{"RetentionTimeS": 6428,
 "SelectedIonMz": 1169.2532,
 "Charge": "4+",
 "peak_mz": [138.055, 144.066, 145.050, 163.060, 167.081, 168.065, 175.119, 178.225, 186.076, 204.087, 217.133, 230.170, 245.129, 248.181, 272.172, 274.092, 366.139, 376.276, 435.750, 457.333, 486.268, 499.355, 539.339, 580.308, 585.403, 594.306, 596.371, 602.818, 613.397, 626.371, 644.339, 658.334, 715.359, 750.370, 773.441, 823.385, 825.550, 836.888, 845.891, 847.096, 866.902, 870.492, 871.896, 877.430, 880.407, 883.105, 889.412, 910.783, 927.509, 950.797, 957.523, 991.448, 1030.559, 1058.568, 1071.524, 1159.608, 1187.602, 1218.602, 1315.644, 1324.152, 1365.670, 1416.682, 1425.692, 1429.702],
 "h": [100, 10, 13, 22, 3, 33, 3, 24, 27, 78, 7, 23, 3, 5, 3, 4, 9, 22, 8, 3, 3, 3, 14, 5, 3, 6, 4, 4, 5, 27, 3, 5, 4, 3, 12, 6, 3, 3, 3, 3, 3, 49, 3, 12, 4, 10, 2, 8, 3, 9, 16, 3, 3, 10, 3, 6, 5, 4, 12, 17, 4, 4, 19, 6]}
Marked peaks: 376.276 -> y1+ | 539.339 -> y2+ | 626.371 -> y3+ | 773.441 -> y4+ | 957.523 -> y6+ | 1218.602 -> y8+ | 499.355 -> b2+ | 613.397 -> b3+ | 486.268 -> b6++ | 1058.568 -> b7+ | 1187.602 -> b8+ | 594.306 -> b8++ | 658.334 -> b9++ | 1429.702 -> b10+ | 715.359 -> b10++ | 845.891 -> b12++ | 889.412 -> b13++ | 596.371 -> b3-NH3+ | 836.888 -> b12-H2O++ | 880.407 -> b13-H2O++ | 585.403 -> a3+ | 1030.559 -> a7+ | 1159.608 -> a8+ | 138.055 -> oxonium HexNAc fragment | 144.066 -> oxonium HexNAc fragment | 168.065 -> oxonium HexNAc-2H2O | 186.076 -> oxonium HexNAc-H2O | 204.087 -> oxonium HexNAc | 366.139 -> oxonium HexHexNAc | 883.105 -> Y0+++ | 950.797 -> Y1+++ | 1324.152 -> Y0++ | 1425.692 -> Y1++ | 217.133 -> int PF-CO | 245.129 -> int PF | 230.170 -> intact tag
Suggested sequence: [TMT6plex]-LRNPC[Carbamidomethyl]TSEQN[Glycan:HexNAc2Hex10]C[Carbamidomethyl]TSPFSYK[TMT6plex] (highly likely)
Chemical formula: C183[13C]8H307N31[15N]2O96S2
Calculated mass: 4672.9806 Da
Matched intensity: 70%
Bonds covered: 13 of 17
Protein: Integrin beta-1 (Itgb1, P09055)
Measured neutral mass: 4672.984 Da

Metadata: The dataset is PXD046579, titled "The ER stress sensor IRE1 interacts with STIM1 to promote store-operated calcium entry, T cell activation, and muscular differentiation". The sample under study is from Mus musculus. The sample: strain: mouse embryonic fibroblasts; material: cells; medium: 25 mM glucose medium; extract: Fe-NTA phosphopeptide enrichment; mixed genotypes: IRE1 knockout and IRE1 knockout with IRE1-HA re-expression. Proteolysis: trypsin. MS instrument: Orbitrap Fusion Lumos | fragmentation: HCD.